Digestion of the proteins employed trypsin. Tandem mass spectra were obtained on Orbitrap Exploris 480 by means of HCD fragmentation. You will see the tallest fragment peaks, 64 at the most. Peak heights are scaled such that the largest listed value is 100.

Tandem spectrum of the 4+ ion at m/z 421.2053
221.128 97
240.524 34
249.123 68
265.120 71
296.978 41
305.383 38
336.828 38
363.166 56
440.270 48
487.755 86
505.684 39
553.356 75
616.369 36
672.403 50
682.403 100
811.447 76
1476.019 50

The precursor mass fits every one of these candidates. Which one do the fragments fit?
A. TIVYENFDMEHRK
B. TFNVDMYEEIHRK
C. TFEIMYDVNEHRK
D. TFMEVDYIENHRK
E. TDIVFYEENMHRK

Option: B; peptide: TFNVDMYEEIHRK.

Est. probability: 99%
Ions assigned: 221.128 is a2 | 249.123 is b2 | 363.166 is b3 | 440.270 is y3 | 487.755 is y7^2 | 553.356 is y4 | 682.403 is y5 | 811.447 is y6